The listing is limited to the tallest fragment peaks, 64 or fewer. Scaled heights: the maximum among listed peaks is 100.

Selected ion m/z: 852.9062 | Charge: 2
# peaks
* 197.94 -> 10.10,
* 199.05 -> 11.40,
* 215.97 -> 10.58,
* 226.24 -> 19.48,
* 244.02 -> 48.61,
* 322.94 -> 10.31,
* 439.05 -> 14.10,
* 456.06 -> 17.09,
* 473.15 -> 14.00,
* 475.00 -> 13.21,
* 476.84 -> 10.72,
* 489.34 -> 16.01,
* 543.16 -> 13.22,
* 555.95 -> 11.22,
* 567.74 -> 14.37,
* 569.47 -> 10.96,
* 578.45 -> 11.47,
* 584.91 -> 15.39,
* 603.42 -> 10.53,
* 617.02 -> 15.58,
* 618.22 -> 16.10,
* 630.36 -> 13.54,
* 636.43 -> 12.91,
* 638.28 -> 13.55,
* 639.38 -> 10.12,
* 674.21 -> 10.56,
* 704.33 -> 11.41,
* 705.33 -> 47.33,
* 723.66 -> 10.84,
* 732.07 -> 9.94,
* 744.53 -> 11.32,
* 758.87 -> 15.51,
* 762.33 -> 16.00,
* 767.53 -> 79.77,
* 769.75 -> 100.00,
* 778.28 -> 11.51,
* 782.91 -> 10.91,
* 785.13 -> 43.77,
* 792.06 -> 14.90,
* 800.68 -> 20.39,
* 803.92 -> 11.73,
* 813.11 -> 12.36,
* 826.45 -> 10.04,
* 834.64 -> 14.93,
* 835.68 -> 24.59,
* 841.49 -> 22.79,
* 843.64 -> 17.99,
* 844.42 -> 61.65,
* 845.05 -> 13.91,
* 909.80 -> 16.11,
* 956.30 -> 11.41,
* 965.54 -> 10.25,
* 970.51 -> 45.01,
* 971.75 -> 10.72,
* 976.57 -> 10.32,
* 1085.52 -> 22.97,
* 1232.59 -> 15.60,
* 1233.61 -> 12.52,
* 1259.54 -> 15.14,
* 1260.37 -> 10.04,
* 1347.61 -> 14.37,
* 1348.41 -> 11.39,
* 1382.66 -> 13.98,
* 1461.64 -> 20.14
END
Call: NENDFDEK[Label:13C(6)15N(2)]SER[Label:13C(6)15N(4)]PAK[Label:13C(6)15N(2)] - near certain, 99%
PTMs: a heavy SILAC label on K8, a heavy SILAC label on R11 and a heavy SILAC label on K14
Precursor mass error: +1.0 ppm
Share of listed intensity explained: 34%
Cleavages seen: 11 of 13
Protein match: Mesoderm induction early response protein 1 (MIER1, Q8N108)
Protein positions: 464-477
Species: Homo sapiens
Precursor neutral mass: 1703.798 Da
Order not shown by the fragments: N1-E2, A13-K14
Peaks accounted for: 215.97: a2 | 226.24: y2 | 244.02: b2 | 456.06: b4-NH3 | 473.15: b4 | 489.34: y4 | 543.16: y9²⁺ | 617.02: y10²⁺ | 618.22: y5 | 674.21: y11²⁺ | 705.33: y6 | 841.49: y7 | 970.51: y8 | 1085.52: y9 | 1232.59: y10 | 1233.61: y10 M+1 | 1347.61: y11 | 1348.41: y11 M+1 | 1382.66: b11 | 1461.64: y12

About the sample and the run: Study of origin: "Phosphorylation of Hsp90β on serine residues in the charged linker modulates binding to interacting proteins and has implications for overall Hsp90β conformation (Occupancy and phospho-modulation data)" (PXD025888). Sample: Homo sapiens. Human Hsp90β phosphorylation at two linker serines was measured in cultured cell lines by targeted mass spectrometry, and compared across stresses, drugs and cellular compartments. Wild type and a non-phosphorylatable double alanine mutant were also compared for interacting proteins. Recorded on Orbitrap Fusion. Fragment masses are of low resolution, good to about 0.5 m/z.